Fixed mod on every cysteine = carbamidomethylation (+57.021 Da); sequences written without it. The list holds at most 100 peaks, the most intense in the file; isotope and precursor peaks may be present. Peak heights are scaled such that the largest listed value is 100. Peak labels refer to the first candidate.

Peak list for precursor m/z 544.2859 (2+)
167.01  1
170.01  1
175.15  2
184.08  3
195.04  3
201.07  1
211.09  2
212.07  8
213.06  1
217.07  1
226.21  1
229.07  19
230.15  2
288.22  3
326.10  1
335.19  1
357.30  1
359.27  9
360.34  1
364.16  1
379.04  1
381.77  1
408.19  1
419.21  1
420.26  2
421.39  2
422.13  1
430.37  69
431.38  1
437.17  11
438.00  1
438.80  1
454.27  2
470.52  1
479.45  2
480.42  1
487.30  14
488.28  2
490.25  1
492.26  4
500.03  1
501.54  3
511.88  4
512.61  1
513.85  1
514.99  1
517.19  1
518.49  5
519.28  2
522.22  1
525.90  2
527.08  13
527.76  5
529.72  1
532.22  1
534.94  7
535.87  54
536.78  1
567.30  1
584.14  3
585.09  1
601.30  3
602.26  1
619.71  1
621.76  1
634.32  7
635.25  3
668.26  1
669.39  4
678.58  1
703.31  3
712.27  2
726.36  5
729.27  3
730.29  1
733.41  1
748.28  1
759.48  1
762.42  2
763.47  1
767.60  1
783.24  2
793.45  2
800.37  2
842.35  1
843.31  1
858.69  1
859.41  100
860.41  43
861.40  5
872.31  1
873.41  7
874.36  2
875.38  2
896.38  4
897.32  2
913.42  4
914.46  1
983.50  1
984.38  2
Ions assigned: y1 +R = 175.15; y2 +L = 288.22; y3 +A = 359.27; y4 +Q = 487.30; y5 +F = 634.32; y7 +PQ = 859.41; y7++ = 430.37; b2 +NN = 229.07; b5 +PQF = 601.30; b6 +Q = 729.27; b7 +A = 800.37; b8 +L = 913.42; b2-H2O = 211.09; b2-NH3 = 212.07; b4-NH3 = 437.17; b5-NH3 = 584.14; b7-NH3 = 783.24; b8-NH3 = 896.38; y3 isotope = 360.34; b4-NH3 isotope = 438.00; y4 isotope = 488.28; b5-NH3 isotope = 585.09; b5 isotope = 602.26; y5 isotope = 635.25; b6 isotope = 730.29; y7 isotope = 860.41; b8-NH3 isotope = 897.32; b8 isotope = 914.46
Potential peptides:
  NNPQFQALR	0.99
Calculated mass: 1086.5570 Da | Error: +0.2 ppm | Intensity explained: 62% | Stretches of unproven order: P3-Q4

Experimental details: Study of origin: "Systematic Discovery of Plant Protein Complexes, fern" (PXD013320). The origin of the sample is Ceratopteris richardii. Conditions of this sample: run type: fraction series; material: frond extract; extract: native extract, size exclusion chromatography. The protease used was trypsin. The instrument in this experiment was Orbitrap Fusion. Fragment masses are of low resolution, good to about 0.5 m/z.